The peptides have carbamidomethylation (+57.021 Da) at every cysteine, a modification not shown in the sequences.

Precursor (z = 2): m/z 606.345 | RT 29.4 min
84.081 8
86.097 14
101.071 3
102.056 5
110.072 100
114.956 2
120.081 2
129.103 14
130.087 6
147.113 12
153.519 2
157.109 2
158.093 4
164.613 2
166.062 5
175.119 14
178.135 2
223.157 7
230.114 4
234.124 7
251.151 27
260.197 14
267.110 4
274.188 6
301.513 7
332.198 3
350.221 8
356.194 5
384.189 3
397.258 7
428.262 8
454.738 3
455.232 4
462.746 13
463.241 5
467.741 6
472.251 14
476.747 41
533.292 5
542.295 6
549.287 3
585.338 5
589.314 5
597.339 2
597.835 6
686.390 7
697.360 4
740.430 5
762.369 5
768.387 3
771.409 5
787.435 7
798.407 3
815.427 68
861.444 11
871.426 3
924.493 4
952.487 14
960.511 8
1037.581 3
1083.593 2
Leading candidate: RISDLTEHLK 99%
Mods: none
Share of listed intensity explained: 74%
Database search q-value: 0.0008
Protein: Small ribosomal subunit protein uS15 (rpsO, A0ABY6ICN3)
Protein positions: 35-44
Protein's organism: Streptomyces peucetius
Ion assignments:
84.081 → immonium K-NH3
86.097 → immonium L/I
102.056 → immonium E
110.072 → immonium H
129.103 → y1-H2O
130.087 → y1-NH3
147.113 → y1
223.157 → internal-HL-CO
251.151 → internal-HL
260.197 → y2
267.110 → internal-EH
397.258 → y3
455.232 → b4-NH3
462.746 → y8-H2O 2+
463.241 → y8-NH3 2+
467.741 → b8-H2O 2+
472.251 → b4
476.747 → b8 2+
533.292 → b9 2+
585.338 → b5
597.339 → parent-H2O 2+
597.835 → parent-NH3 2+
686.390 → b6
740.430 → y6
787.435 → a7
798.407 → b7-NH3
815.427 → b7
924.493 → y8-H2O
952.487 → b8

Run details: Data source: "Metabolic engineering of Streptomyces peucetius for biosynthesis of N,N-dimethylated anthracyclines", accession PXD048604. Sample species: Streptomyces peucetius subsp. caesius. Proteolysis: trypsin. How were the spectra acquired? On Q Exactive HF, using HCD.